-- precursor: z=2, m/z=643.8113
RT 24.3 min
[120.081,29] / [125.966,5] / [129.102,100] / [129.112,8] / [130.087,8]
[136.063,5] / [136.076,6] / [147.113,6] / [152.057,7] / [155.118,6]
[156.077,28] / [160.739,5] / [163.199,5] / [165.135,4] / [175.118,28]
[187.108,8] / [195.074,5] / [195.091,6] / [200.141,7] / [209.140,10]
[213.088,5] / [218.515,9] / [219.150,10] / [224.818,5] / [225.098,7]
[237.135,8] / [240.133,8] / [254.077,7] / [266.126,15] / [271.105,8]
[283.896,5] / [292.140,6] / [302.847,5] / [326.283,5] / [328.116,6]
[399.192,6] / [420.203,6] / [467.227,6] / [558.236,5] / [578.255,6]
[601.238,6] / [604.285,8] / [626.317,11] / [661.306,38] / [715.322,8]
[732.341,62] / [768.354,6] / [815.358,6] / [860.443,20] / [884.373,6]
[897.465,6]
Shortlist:
* [Gln->pyro-Glu]-QTDVKAGHYER (0.99)
PTMs: cyclisation to pyroglutamate on the N-terminus
Elemental formula: C55H83N17O19
Monoisotopic mass: 1285.6051 Da
Error: +2.3 ppm
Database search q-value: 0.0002
Ions assigned:
175.118 y1
467.227 y3
604.285 y4
661.306 y5
732.341 y6
860.443 y7
213.088 b2
328.116 b3
626.317 b6
715.322 y6-NH3
195.074 b2-H2O
266.126 int(AGH)
136.076 imm. Y

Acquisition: Sample conditions: material: conidial surface peptides (trypsin shaving); medium: potato dextrose agar. Proteins were digested with trypsin. Instrument: Q Exactive HF.